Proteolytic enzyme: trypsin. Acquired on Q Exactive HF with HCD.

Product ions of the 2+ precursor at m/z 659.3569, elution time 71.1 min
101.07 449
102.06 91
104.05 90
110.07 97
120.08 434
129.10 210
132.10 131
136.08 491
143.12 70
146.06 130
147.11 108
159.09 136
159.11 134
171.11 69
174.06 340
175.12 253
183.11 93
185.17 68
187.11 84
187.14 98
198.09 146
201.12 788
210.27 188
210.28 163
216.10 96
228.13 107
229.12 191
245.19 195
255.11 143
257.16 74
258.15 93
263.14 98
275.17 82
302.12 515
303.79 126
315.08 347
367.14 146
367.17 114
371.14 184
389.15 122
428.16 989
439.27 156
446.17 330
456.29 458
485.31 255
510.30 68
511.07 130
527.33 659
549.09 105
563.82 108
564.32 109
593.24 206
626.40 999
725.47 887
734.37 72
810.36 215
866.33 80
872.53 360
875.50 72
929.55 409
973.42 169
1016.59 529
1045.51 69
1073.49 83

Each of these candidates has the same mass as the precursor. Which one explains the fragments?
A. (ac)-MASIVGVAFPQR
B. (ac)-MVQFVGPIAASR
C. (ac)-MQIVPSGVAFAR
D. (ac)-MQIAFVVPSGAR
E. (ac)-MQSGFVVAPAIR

Choose E, (ac)-MQSGFVVAPAIR.

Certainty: confident
Assignments:
101.07  Imm-Q
104.05  Imm-M
120.08  Imm-F
143.12  internal VA-CO
146.06  a1
171.11  internal VA
174.06  b1
175.12  y1
198.09  internal QS-H2O
216.10  internal QS
302.12  b2
371.14  b3-H2O
389.15  b3
428.16  b4-H2O
439.27  y4-NH3
446.17  b4
456.29  y4
510.30  y5-NH3
527.33  y5
563.82  y11-H2O++
564.32  y11-H2O++ 13C
593.24  b5
626.40  y6
725.47  y7
872.53  y8
929.55  y9
1016.59  y10